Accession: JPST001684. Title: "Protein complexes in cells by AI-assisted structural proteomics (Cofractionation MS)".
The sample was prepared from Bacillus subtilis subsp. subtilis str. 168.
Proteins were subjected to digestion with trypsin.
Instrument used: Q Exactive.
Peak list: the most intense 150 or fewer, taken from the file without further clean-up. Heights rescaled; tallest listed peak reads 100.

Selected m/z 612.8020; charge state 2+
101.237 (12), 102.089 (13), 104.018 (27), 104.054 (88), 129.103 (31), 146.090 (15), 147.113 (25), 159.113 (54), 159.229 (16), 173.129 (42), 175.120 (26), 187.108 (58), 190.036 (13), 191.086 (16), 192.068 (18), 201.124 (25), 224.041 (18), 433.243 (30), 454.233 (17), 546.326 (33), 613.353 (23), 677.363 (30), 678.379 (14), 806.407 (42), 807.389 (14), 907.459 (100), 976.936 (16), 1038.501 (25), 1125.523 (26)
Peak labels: y1 +K at 147.113 | y4 +NTA at 433.243 | y5 +L at 546.326 | y6 +M at 677.363 | y7 +E at 806.407 | y8 +T at 907.459 | y8²⁺ at 454.233 | y9 +M at 1038.501 | y10 +S at 1125.523 | b2 +VS at 187.108 | y1-H2O at 129.103 | y2-NH3 at 201.124 | a2 at 159.113 | Imm-M at 104.054
Candidate: VSMTEMLNTAK, probability 0.99
PTMs: none; Formula: C50H89N13O18S2; Backbone bonds with an ion: 8 of 10; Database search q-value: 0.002; Protein: Probable fructose-bisphosphate aldolase (fbaA, P13243); Stretches of unproven order: N8-A10